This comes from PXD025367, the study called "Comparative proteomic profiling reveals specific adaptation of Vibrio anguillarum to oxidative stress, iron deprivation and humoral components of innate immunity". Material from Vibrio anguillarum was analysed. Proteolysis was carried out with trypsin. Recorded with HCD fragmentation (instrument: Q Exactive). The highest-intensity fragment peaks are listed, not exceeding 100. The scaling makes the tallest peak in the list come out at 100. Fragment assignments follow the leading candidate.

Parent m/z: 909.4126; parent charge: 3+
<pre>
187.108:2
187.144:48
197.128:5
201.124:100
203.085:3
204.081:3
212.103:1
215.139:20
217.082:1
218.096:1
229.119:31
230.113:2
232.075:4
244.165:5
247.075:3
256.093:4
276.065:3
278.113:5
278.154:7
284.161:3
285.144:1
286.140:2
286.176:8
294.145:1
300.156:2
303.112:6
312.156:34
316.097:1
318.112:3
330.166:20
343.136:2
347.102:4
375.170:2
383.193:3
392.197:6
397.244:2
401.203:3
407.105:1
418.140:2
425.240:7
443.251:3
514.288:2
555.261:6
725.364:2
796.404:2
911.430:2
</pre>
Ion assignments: 187.144: IT-CO internal; 197.128: IT-H2O internal; 201.124: a2; 203.085: AM internal; 204.081: C[Carbamidomethyl]A-CO internal; 212.103: AAS-H2O internal; 215.139: IT internal; 217.082: SE internal; 229.119: b2; 230.113: AAS internal; 232.075: C[Carbamidomethyl]A internal; 247.075: MD internal; 276.065: DC[Carbamidomethyl] internal; 278.113: YN internal; 278.154: y2; 286.176: TLA internal; 303.112: C[Carbamidomethyl]AA internal; 312.156: b3-H2O; 318.112: AMD internal; 330.166: b3; 347.102: DC[Carbamidomethyl]A internal; 375.170: y3-NH3; 392.197: y3; 407.105: MDC[Carbamidomethyl] internal; 418.140: DC[Carbamidomethyl]AA internal; 425.240: b4-H2O; 443.251: b4; 514.288: b5; 555.261: y4; 725.364: y6; 796.404: y7; 911.430: y8
Suggested sequence: DITLAMDC[Carbamidomethyl]AASEFFDKDAGIYNMK
Confidence in the match: 90%
Modified residues: carbamidomethylation on C8; Elemental formula: C118H180N28O40S3; Mass error: +3.2 ppm; Cleavages seen: 10 of 23; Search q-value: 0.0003; Residues the ladder does not order: D1-I2, M6-K16, G19-I20, M23-K24